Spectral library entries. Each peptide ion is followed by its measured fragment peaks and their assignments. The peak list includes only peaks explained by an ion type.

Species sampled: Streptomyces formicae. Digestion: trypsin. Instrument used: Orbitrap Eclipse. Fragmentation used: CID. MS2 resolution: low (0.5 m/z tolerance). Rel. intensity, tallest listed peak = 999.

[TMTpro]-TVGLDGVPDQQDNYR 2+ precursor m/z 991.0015
790.46	999 = b5
1191.56	799 = y10
1035.44	643 = y8
946.55	624 = b7
791.49	611 = b5 M+1
823.36	561 = y6
1158.52	239 = b9
452.21	178 = y3
847.44	171 = b6
1476.65	168 = y13
505.33	146 = b2
562.36	134 = b3
1529.79	134 = b12
406.33	127 = b1
918.64	116 = a7
806.29	111 = y6-17
675.36	111 = b4
848.33	84 = b6 M+1
1575.77	75 = y14
1018.36	68 = y8-17
805.29	65 = y6-18
676.30	64 = b4 M+1
647.40	62 = a4
807.22	51 = y6-17 M+1
928.45	50 = b7-18
1306.57	45 = y11
1174.44	43 = y10-17
1288.52	42 = y11-18
487.24	35 = b2-18
1806.82	34 = b14
772.55	33 = b5-18
1175.43	30 = y10-17 M+1
Reliability: 0.99

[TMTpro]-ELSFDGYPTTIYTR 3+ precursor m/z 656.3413
851.45	999 = y7
426.22	592 = y7(2+)
558.75	474 = b7(2+)
953.46	454 = b6
1116.53	302 = b7
852.45	289 = y7 M+1
954.47	133 = b6 M+1
634.30	124 = b3
477.17	120 = b6(2+)
439.21	114 = y3
1117.44	98 = b7 M+1
276.16	86 = y2
896.40	50 = b5
536.25	49 = y9(2+)
552.24	48 = y4
781.33	44 = b4
1014.47	30 = y8
897.41	30 = b5 M+1
1071.51	26 = y9
Reliability: 0.99